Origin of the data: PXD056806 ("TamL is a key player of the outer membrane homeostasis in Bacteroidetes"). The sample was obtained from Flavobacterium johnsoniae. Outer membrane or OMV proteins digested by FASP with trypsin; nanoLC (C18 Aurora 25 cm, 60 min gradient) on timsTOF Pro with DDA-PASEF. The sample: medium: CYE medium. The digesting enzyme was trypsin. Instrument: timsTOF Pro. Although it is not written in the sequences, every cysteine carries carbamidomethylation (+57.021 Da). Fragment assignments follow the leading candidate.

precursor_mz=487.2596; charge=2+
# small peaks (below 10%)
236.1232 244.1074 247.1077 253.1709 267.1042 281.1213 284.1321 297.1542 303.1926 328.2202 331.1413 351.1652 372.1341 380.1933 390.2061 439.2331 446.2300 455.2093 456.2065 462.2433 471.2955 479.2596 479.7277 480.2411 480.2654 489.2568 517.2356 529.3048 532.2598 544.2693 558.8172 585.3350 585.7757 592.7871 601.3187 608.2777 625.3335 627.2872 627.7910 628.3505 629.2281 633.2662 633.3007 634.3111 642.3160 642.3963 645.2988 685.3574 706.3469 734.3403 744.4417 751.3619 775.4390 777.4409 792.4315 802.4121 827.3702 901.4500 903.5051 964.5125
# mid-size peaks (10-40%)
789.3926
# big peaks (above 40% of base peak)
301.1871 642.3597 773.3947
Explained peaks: 301.1871 (y3), 471.2955 (y5), 585.3350 (y7), 625.3335 (y8-17), 642.3597 (y8), 773.3947 (y9)
Rank 1: TVMGGGGLPGK 0.99
Modified residues: none | Elemental formula: C41H72N12O13S | Mass error: -1.6 ppm | Matched intensity: 49% | Order not fixed by the main ion series: T1-V2, G7-L8, P9-K11